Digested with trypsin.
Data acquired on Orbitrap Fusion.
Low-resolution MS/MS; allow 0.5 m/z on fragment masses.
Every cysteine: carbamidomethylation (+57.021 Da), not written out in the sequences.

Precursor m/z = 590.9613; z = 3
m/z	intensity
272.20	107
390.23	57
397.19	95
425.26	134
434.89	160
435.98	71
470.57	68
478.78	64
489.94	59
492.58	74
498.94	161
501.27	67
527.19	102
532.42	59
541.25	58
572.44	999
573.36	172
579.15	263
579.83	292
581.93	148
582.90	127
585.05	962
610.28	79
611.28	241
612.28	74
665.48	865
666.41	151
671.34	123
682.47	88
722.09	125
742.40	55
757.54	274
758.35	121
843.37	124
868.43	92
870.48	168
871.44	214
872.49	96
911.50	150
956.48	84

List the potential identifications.
QEALWFQGGNLHQSR [confident, 99%]

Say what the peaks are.
ion	m/z
y3	390.23
b4-NH3	425.26
y8^2	434.89
y9-H2O^2	489.94
y9^2	498.94
y4	527.19
y10^2	572.44
precursor-H2O^3	585.05
b5-H2O	610.28
b5-NH3	611.28
b5-NH3 13C	612.28
y11^2	665.48
b12-H2O^2	682.47
y12^2	722.09
y13^2	757.54
y8	868.43

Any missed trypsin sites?
The peptide contains none.

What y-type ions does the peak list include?
y3, y4, y8, y9, y10, y11, y12 and y13.

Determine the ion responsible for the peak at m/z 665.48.
m/z 665.48 is y11^2: the last 11 residues (WFQGGNLHQSR), charge 2+.

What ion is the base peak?
The ion y10^2 gives the peak at m/z 572.44; it corresponds to the last 10 residues (FQGGNLHQSR), charge 2+.